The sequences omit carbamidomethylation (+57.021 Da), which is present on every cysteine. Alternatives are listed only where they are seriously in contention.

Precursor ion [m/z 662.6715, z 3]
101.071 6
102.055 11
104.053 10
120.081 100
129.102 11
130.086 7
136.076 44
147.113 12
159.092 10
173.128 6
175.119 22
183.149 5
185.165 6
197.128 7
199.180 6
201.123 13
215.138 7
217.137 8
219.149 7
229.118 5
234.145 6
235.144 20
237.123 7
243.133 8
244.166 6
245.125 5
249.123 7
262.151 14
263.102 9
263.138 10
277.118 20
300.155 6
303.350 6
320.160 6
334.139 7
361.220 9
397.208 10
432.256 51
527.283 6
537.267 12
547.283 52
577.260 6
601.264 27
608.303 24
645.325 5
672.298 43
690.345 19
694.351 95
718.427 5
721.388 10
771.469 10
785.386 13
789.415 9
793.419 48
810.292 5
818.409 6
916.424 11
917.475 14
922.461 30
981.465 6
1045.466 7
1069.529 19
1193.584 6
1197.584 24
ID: VYGAGELVGAFEVFDAVSR
Posterior probability: 0.99
Runners-up: none close
Elemental formula: C91H136N22O28; Error: +1.6 ppm; Matched intensity: 68%; Bonds covered: 14 of 18
Identified fragments:
ion	m/z
y1	175.119
y2	262.151
y3	361.220
y4	432.256
y5	547.283
y6	694.351
y7	793.419
y8	922.461
y9	1069.529
y11	1197.584
b2	263.138
b3	320.160
b6	577.260
b7	690.345
b8	789.415
b10	917.475
b12	1193.584
b2-H2O	245.125
a2	235.144
internal EV-CO	201.123
internal EL-CO	215.138
internal EV	229.118
internal EL	243.133
internal FE-CO	249.123
internal FD	263.102
internal FE	277.118
internal GEL	300.155
internal FDA	334.139
immonium E	102.055
immonium F	120.081
immonium Y	136.076

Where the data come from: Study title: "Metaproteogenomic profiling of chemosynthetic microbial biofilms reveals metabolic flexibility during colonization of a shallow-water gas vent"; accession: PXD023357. Recorded for this sample: organism: microbial mat metagenome (Epsilon- and Gammaproteobacteria); material: filamentous microbial biofilm; setting: shallow-water marine gas vent, about 3 m depth; extract: total protein, Laemmli buffer and urea, in-gel trypsin digest; method: label-free nanoLC-MS/MS, C18, Q Exactive HF, data-dependent acquisition. Digestion: trypsin.